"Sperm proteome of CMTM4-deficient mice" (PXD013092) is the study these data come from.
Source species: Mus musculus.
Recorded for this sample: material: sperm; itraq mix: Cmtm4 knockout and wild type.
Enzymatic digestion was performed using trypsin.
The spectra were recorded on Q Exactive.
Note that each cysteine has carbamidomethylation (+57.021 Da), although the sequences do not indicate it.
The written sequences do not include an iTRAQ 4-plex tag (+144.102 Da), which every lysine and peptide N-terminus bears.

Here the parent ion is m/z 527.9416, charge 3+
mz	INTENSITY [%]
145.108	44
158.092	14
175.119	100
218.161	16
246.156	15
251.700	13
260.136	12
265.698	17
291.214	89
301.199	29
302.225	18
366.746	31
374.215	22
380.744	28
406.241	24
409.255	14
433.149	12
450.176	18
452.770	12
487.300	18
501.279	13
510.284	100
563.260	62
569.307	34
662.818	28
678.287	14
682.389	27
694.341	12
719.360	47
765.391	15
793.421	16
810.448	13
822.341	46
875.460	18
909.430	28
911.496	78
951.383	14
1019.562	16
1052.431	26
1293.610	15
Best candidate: LKTEGSDLCDR, 99%
Elemental formula: C59[13C]6H112N18[15N]2O23S; Calculated mass: 1580.8072 Da; Precursor error: -2.7 ppm; Bonds covered: 9 of 10; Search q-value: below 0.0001; Organism: Mus musculus; Stretches of unproven order: C9-D10
Peak annotations: 145.108 whole tag; 158.092 y1-17; 175.119 y1; 265.698 b2^2+; 380.744 b4^2+; 409.255 b5^2+; 433.149 y3-17; 450.176 y3; 452.770 b6^2+; 501.279 b7-18^2+; 510.284 b7^2+; 563.260 y4; 662.818 y10^2+; 678.287 y5; 822.341 y7; 951.383 y8; 1019.562 b7; 1052.431 y9